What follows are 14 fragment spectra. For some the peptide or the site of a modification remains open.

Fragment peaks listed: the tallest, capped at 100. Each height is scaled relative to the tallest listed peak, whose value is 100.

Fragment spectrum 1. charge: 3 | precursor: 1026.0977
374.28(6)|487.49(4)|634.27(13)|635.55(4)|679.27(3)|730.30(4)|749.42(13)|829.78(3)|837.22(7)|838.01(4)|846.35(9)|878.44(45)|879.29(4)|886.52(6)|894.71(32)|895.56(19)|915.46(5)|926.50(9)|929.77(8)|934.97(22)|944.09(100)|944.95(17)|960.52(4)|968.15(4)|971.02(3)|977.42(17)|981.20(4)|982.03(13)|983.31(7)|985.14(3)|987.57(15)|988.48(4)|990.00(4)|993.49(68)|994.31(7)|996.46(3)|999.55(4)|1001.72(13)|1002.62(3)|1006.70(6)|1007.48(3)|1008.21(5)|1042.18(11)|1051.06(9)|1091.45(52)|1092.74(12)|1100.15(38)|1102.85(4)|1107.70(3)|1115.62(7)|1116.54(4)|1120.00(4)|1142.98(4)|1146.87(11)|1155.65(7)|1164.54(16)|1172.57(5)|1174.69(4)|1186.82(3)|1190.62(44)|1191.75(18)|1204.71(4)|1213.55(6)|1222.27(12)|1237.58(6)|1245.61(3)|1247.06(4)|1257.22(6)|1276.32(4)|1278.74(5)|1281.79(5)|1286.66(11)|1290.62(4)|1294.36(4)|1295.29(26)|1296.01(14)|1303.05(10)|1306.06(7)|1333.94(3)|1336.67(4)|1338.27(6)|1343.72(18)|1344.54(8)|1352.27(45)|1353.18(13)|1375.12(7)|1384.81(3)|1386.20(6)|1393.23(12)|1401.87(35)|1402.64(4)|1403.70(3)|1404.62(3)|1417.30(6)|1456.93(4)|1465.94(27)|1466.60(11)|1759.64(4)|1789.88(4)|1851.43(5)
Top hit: KGDGDDEES[Phospho]EDESAENVVNVEDFLVQK (0.80); or KGDGDDEESEDES[Phospho]AENVVNVEDFLVQK (0.15)
What each peak is (best match): 374.28 is y3 | 634.27 is y5 | 749.42 is y6 | 846.35 is b8 | 878.44 is y7 | 879.29 is y7 isotope | 894.71 is b16++ or b17-H3PO4++ | 934.97 is b17-H2O++ | 944.09 is b17++ | 960.52 is y8-NH3 | 968.15 is y17++ | 977.42 is y8 | 1001.72 is b19-H3PO4++ | 1051.06 is b20-H3PO4++ | 1091.45 is y9 | 1100.15 is b20++ | 1115.62 is b21-H3PO4++ | 1164.54 is b21++ | 1190.62 is y10 | 1191.75 is y10 isotope | 1222.27 is b22++ | 1257.22 is b11 | 1286.66 is b23-H2O++ | 1295.29 is b23++ | 1352.27 is b24++ | 1401.87 is b25++

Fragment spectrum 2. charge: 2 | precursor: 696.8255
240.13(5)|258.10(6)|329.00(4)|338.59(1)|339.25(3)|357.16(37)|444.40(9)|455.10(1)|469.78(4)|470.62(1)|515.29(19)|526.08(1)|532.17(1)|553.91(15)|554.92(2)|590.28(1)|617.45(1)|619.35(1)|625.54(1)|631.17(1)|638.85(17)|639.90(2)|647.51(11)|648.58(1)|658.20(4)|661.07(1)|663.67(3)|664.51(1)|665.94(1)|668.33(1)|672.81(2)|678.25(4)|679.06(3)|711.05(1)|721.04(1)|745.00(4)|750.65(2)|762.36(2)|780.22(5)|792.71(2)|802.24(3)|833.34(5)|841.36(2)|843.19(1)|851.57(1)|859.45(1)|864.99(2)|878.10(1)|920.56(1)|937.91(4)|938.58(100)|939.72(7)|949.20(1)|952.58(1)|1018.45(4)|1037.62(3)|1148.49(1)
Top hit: STS[Phospho]VPYYAPSIK (0.55); or S[Phospho]TSVPYYAPSIK (0.35); or ST[Phospho]SVPYYAPSIK (0.05)
What each peak is (best match): 258.10 is b3-H3PO4 | 357.16 is b4-H3PO4 | 444.40 is y4 | 469.78 is y8++ | 515.29 is y5 | 553.91 is y10-H3PO4++ | 678.25 is y6 | 780.22 is b7-H3PO4 | 938.58 is y8 | 939.72 is y8 isotope | 1018.45 is a9 | 1037.62 is y9

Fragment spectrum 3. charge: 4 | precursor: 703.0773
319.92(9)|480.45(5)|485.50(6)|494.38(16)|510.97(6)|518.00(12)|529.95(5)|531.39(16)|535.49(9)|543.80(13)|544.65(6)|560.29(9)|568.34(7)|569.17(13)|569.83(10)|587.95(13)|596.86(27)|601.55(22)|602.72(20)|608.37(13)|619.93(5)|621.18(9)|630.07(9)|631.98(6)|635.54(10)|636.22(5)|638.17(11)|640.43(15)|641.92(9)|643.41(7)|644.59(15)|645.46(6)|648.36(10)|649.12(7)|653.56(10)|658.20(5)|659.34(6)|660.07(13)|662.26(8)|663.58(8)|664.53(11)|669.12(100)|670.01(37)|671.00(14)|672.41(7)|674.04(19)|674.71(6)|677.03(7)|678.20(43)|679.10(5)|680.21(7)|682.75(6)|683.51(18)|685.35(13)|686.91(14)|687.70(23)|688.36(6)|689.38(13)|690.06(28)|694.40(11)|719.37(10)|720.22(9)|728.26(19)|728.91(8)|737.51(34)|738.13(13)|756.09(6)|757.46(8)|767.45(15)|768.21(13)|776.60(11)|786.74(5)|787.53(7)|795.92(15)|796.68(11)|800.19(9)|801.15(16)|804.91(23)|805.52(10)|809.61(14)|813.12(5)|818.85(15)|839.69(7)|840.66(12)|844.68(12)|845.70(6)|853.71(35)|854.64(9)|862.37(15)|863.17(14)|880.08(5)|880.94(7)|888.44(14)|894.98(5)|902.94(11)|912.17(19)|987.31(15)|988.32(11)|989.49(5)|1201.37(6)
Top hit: NSHPPEPEVVDGNTGSGTSQT[Phospho]PRLPR (0.50); or NSHPPEPEVVDGNTGSGTS[Phospho]QTPRLPR (0.35); or NSHPPEPEVVDGNTGSGT[Phospho]SQTPRLPR (0.10)
What each peak is (best match): 319.92 is y5++ | 494.38 is b9++ | 518.00 is y8++ or y14+++ | 543.80 is b10++ | 568.34 is y9++ | 601.55 is b11++ | 619.93 is y12-H3PO4++ | 630.07 is b12++ | 662.26 is b6 | 669.12 is y12++ | 686.91 is b13++ | 719.37 is y13++ | 737.51 is b14++ | 756.09 is y15-H3PO4++ | 804.91 is y15++ | 809.61 is b16++ | 862.37 is y16++ | 888.44 is b8 or b18++ | 912.17 is y17++ | 1201.37 is b11

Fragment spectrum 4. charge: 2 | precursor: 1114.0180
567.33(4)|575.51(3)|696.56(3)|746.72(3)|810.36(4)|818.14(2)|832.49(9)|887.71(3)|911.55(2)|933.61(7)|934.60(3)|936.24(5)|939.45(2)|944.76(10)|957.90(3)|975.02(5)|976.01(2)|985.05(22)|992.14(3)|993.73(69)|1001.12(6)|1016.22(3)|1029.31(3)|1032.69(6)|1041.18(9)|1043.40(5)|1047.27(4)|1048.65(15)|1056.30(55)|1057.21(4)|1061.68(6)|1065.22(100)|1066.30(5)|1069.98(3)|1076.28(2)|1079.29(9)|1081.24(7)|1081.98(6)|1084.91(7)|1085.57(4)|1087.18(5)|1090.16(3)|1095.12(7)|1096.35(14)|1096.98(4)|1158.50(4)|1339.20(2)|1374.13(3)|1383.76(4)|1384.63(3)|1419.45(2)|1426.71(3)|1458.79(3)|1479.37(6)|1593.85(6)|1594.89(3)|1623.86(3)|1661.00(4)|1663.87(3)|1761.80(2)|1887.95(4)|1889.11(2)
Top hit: LKPQS[Phospho]PLGGTTQENEGFTDK (0.95)
What each peak is: 567.33 is y5 | 810.36 is y7 | 939.45 is y8 | 944.76 is y17++ or y18-H3PO4++ | 992.14 is b19-H3PO4++ | 993.73 is y18++ | 1041.18 is b19++ | 1048.65 is y19-H2O++ | 1065.22 is precursor-H3PO4++ | 1383.76 is y13 | 1384.63 is y13 isotope | 1593.85 is y15 | 1594.89 is y15 isotope | 1887.95 is y18-H3PO4 | 1889.11 is y18-H3PO4 isotope

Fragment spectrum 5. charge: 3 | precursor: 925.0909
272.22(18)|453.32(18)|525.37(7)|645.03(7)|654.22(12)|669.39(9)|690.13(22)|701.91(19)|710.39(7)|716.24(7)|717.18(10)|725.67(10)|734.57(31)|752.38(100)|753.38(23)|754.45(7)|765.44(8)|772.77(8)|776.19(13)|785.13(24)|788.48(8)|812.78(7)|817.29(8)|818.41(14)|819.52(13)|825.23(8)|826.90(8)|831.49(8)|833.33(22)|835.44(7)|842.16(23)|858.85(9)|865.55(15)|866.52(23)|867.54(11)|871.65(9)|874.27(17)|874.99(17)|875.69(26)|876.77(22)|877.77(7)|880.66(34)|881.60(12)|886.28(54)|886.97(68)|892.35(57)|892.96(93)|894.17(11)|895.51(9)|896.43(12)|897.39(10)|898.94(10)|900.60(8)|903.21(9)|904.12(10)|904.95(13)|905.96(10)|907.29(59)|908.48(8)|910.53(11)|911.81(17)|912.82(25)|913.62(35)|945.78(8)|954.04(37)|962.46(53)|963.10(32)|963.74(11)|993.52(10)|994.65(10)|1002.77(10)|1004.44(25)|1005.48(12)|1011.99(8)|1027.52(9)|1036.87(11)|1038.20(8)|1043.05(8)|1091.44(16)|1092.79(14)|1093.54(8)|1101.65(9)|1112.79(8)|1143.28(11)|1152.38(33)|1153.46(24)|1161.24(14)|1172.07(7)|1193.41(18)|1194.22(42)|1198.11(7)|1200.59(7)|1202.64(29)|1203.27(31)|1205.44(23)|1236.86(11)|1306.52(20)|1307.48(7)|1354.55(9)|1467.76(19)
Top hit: WNSNSIKVPEAQITNSAT[Phospho]PTTT[Phospho]PR (0.80); or WNSNSIKVPEAQITNS[Phospho]ATPTTT[Phospho]PR (0.10); or anything else (0.10)
What each peak is (best match): 272.22 is y2 | 453.32 is y3 | 710.39 is y12++ | 734.57 is b13++ | 752.38 is y6 | 753.38 is y6 isotope | 785.13 is b14++ | 835.44 is y7-H3PO4 | 842.16 is b15++ | 874.27 is y15++ or y16-H3PO4++ | 892.35 is precursor-H3PO4+++ | 962.46 is b18-H3PO4++ | 993.52 is y9-H3PO4 | 1004.44 is y8 | 1005.48 is y8 isotope | 1036.87 is y18++ | 1091.44 is y9 | 1101.65 is b20-H2O++ | 1161.24 is b21++ | 1202.64 is b22-H3PO4++ | 1205.44 is y10 | 1306.52 is y11 | 1307.48 is y11 isotope | 1354.55 is b12 | 1467.76 is b13

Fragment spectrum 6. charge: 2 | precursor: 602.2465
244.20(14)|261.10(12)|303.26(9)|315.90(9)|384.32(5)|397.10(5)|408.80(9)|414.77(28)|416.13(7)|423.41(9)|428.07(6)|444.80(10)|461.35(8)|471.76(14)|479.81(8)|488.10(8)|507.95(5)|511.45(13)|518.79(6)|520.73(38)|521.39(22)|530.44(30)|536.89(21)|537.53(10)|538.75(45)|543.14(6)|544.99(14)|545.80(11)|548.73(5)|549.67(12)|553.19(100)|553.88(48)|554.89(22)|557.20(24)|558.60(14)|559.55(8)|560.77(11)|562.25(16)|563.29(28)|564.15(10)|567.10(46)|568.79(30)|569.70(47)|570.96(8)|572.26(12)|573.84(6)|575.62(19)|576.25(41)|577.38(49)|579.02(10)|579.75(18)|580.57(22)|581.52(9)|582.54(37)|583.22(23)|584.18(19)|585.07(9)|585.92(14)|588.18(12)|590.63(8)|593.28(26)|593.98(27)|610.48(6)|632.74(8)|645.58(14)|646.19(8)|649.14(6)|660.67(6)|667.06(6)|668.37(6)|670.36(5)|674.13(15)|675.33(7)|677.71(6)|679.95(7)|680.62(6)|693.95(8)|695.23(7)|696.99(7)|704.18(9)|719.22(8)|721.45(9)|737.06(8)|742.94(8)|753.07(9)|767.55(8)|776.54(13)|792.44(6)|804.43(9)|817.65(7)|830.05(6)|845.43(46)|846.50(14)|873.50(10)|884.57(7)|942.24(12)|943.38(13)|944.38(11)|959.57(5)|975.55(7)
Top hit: YPS[Phospho]MDNIQR (0.99)
What each peak is: 261.10 is b2 | 303.26 is y2 | 416.13 is y3 | 428.07 is b3 | 461.35 is b4-H3PO4 | 520.73 is y8++ | 530.44 is y4 | 553.19 is precursor-H3PO4++ | 576.25 is b5-H3PO4 | 593.28 is precursor-H2O++ | 646.19 is a5 | 674.13 is b5 | 776.54 is y6 | 845.43 is y7-H3PO4 | 846.50 is y7-H3PO4 isotope | 943.38 is y7

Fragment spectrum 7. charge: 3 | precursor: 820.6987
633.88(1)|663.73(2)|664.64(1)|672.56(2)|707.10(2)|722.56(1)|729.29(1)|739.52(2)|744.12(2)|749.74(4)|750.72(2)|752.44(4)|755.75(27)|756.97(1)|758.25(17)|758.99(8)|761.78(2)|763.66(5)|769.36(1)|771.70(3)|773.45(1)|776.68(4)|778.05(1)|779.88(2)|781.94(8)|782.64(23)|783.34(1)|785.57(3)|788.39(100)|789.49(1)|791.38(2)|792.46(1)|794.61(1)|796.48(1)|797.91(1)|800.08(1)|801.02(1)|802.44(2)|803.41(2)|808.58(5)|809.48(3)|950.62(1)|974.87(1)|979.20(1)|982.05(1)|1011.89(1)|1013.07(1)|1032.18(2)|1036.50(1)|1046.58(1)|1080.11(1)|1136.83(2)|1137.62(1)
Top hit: RNS[Phospho]GVQDLS[Phospho]LGHLDTESSSVAK (0.85); or anything else (0.15)
What each peak is: 755.75 is y14++ | 763.66 is y15-H3PO4++ | 788.39 is precursor-H3PO4+++ | 808.58 is y8 | 809.48 is y8 isotope

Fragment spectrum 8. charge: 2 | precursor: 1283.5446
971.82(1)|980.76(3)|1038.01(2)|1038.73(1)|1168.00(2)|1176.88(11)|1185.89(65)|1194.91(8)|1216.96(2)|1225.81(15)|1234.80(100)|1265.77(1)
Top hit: [Acetyl]-S[Phospho]SDDERDEKELSLTS[Phospho]PEVVTK (0.15); or [Acetyl]-SS[Phospho]DDERDEKELSLTS[Phospho]PEVVTK (0.10); or [Acetyl]-SSDDERDEKELS[Phospho]LTS[Phospho]PEVVTK (0.05); or [Acetyl]-S[Phospho]S[Phospho]DDERDEKELSLTSPEVVTK (0.05); or anything else (0.65)
What each peak is (best match): 1234.80 is precursor-H3PO4++

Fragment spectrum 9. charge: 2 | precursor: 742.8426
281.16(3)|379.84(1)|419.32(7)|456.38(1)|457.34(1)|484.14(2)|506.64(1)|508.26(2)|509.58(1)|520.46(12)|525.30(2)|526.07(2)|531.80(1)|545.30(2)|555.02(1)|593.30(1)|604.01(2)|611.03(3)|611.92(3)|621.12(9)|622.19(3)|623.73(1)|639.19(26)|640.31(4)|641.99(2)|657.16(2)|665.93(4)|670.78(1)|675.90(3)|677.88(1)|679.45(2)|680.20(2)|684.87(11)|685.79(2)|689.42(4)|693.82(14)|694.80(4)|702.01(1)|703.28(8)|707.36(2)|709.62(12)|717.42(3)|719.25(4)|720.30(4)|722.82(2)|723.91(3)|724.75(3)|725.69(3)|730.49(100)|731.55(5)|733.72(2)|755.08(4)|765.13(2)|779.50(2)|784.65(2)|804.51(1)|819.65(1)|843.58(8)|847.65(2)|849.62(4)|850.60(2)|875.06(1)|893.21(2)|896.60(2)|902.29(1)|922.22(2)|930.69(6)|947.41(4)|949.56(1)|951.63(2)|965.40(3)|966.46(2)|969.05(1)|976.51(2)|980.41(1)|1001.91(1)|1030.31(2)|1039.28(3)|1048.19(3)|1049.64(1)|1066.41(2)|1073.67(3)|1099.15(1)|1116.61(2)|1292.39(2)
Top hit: NSS[Phospho]DASLPITPFR (0.70); or NS[Phospho]SDASLPITPFR (0.30)
What each peak is (best match): 419.32 is y3 | 520.46 is y4 | 657.16 is b7-H3PO4 | 693.82 is precursor-H3PO4++ | 730.49 is y6 | 731.55 is y6 isotope | 843.58 is y7 | 930.69 is y8 | 947.41 is b9-H2O | 965.40 is b9 | 966.46 is b9 isotope | 1066.41 is b10 | 1116.61 is y10

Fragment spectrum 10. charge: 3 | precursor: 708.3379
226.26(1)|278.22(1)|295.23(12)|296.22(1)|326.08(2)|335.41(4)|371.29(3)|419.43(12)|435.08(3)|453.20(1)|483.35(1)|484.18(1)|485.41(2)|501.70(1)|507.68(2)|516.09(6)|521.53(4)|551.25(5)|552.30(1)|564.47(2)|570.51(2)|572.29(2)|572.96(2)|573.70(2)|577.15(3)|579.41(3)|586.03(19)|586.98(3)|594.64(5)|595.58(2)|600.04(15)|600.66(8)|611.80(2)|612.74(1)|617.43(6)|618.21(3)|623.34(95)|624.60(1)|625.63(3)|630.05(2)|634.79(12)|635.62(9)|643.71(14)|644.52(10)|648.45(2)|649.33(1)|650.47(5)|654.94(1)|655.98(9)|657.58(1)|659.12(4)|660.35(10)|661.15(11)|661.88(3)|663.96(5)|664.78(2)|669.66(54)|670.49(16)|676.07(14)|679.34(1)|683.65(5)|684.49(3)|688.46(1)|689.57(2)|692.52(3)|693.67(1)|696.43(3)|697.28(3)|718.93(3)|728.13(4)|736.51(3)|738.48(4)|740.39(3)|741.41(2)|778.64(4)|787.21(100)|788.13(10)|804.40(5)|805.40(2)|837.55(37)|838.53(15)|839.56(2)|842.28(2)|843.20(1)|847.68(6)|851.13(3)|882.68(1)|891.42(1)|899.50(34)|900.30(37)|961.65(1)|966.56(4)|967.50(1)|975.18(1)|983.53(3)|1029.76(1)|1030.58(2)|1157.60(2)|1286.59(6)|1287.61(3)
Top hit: GTS[Phospho]PQPRPQQEPAPSNPVR (0.80); or GT[Phospho]SPQPRPQQEPAPSNPVR (0.20)
What each peak is (best match): 326.08 is b3 | 335.41 is y6++ | 371.29 is y3 | 419.43 is y8++ | 485.41 is y4 | 551.25 is b5 | 552.30 is b5 isotope | 572.29 is y5 | 579.41 is b10++ | 600.04 is y16+++ | 623.34 is y17-H3PO4+++ | 634.79 is b11-H2O++ | 643.71 is b12-H3PO4++ or b11++ | 648.45 is b6 | 655.98 is y17+++ | 660.35 is y12++ | 669.66 is y6 | 670.49 is y6 isotope | 676.07 is precursor-H3PO4+++ | 692.52 is b12++ | 738.48 is y13++ | 740.39 is y7 | 741.41 is y7 isotope | 787.21 is y14++ | 804.40 is b7 | 805.40 is b7 isotope | 837.55 is y8 | 838.53 is y8 isotope | 851.13 is y15++ | 899.50 is y16++ | 966.56 is y9 | 967.50 is y9 isotope | 1286.59 is b11 | 1287.61 is b11 isotope

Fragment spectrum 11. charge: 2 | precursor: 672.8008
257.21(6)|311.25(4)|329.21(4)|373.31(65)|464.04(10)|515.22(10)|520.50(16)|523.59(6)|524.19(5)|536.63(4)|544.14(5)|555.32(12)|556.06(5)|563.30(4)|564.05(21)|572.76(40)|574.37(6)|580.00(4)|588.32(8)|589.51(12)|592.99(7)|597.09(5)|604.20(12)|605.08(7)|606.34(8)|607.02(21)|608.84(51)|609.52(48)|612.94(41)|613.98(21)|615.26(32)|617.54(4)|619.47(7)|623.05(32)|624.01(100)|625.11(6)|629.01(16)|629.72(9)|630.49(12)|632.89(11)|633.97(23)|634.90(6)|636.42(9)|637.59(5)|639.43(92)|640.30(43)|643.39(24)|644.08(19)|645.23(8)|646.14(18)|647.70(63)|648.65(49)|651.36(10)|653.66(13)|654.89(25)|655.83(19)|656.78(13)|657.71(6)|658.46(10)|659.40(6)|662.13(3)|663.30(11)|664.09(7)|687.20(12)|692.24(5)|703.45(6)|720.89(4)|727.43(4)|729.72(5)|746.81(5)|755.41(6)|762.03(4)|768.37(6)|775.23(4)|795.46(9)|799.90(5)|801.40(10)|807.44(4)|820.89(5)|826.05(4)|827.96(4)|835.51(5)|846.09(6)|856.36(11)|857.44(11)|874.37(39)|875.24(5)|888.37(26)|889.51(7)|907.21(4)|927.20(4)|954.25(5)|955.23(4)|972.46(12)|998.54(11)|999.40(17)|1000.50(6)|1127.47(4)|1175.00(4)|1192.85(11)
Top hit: SLQQSNS[Phospho]FPTR (0.85); or SLQQS[Phospho]NSFPTR (0.10)
What each peak is (best match): 311.25 is b3-H2O | 329.21 is b3 | 373.31 is y3 | 520.50 is y4 | 544.14 is b5 | 572.76 is y9++ | 624.01 is precursor-H3PO4++ | 658.46 is b6 | 687.20 is y5 | 703.45 is y6-H3PO4 | 727.43 is b7-H3PO4 | 801.40 is y6 | 807.44 is b7-H2O | 874.37 is b8-H3PO4 | 875.24 is b8-H3PO4 isotope | 888.37 is y7 | 889.51 is y7 isotope | 972.46 is b8 | 999.40 is y8-NH3 | 1000.50 is y8-NH3 isotope | 1127.47 is y9-NH3

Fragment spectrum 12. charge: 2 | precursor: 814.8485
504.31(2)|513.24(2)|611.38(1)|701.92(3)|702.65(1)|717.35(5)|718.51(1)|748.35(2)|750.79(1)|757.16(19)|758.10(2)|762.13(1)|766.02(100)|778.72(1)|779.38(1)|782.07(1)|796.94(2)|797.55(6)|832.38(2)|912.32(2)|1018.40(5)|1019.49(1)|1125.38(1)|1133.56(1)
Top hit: KS[Phospho]LSDGEDNVNNTR (0.55); or KSLS[Phospho]DGEDNVNNTR (0.45)
What each peak is (best match): 513.24 is b5-H3PO4 | 701.92 is y13-H3PO4++ | 717.35 is y6 | 718.51 is y6 isotope | 766.02 is precursor-H3PO4++ | 797.55 is b7 | 1018.40 is y9 | 1019.49 is y9 isotope

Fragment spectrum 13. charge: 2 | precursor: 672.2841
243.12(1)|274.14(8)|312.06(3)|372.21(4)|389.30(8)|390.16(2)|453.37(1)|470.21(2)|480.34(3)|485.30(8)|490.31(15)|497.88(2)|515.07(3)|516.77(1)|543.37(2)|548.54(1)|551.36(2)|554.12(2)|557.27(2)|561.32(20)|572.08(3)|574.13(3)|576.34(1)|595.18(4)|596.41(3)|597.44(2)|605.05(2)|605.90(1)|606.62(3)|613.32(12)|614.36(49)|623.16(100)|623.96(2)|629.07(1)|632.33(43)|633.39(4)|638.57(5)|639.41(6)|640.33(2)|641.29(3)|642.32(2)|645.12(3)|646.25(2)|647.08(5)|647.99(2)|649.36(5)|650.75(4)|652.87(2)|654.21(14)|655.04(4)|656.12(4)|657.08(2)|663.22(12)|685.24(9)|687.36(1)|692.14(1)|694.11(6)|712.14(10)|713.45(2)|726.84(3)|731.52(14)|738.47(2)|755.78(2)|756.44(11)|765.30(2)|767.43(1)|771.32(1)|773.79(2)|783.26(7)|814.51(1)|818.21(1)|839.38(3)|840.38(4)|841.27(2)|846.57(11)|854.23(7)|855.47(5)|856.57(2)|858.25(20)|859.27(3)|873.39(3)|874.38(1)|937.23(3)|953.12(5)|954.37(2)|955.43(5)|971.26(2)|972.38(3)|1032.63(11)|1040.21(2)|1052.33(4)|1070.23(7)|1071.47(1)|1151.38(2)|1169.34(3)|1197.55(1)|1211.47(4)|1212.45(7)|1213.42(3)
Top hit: SGS[Phospho]WDVAATDVR (0.90); or S[Phospho]GSWDVAATDVR (0.10)
What each peak is (best match): 274.14 is y2 | 312.06 is b3 | 372.21 is y3-NH3 | 389.30 is y3 | 390.16 is y3 isotope | 490.31 is y4 | 515.07 is b5-H3PO4 | 543.37 is y5-H2O | 561.32 is y5 | 595.18 is b5-H2O | 613.32 is b5 | 614.36 is b6-H3PO4 | 623.16 is precursor-H3PO4++ | 632.33 is y6 | 633.39 is y6 isotope | 663.22 is precursor-H2O++ | 685.24 is b7-H3PO4 | 712.14 is b6 | 713.45 is y7-H2O | 731.52 is y7 | 756.44 is b8-H3PO4 | 765.30 is b7-H2O | 783.26 is b7 | 846.57 is y8 | 854.23 is b8 | 955.43 is b9 | 972.38 is b10-H3PO4 | 1032.63 is y9 | 1052.33 is b10-H2O | 1071.47 is b11-H3PO4 | 1151.38 is b11-H2O | 1169.34 is b11

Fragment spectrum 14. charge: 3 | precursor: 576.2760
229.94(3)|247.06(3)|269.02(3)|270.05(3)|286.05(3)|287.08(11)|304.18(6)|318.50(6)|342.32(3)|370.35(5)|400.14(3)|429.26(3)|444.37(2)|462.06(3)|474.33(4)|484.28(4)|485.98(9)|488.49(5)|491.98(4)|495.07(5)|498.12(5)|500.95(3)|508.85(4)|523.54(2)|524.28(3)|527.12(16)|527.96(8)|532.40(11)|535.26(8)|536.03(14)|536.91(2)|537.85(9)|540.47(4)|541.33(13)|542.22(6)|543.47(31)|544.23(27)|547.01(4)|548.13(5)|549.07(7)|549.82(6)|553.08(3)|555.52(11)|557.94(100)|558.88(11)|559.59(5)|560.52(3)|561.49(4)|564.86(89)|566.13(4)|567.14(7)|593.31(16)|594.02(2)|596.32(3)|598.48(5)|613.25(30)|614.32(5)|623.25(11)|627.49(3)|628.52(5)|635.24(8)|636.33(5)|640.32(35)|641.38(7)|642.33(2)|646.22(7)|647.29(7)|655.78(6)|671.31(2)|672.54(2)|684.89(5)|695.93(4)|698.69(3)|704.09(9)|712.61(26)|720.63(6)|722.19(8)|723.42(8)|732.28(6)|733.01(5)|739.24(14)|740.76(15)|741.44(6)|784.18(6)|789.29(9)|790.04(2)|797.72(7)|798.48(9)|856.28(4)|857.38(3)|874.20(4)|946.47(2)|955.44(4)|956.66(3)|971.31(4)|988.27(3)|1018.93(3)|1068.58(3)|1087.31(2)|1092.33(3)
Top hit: NNINAIVNNNNDLGNN (0.90)
What each peak is: 247.06 is y2 | 287.08 is y3-NH3 | 304.18 is y3 | 527.12 is b5 | 527.96 is b5 isotope | 532.40 is b10-H2O++ or y5 | 541.33 is b10++ | 623.25 is b6-NH3 | 640.32 is b6 | 641.38 is b6 isotope | 646.22 is y6 | 712.61 is b13++ | 722.19 is b7-NH3 | 739.24 is b7 | 740.76 is b14++ | 988.27 is y9

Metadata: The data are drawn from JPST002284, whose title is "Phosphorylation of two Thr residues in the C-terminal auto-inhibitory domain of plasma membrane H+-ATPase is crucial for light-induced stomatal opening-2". Sample from Arabidopsis thaliana. Phosphoproteome analysis of Arabidopsis guard cell protoplasts from wild type and phot1-5 phot2-1 mutant, kept under red light with or without a blue light pulse. The aim is to find which H+-ATPase sites are phosphorylated in response to blue light in a phototropin-dependent way. Enzyme used for proteolysis: trypsin. The instrument was LTQ Orbitrap. Expect fragment mass errors of up to 0.5 m/z.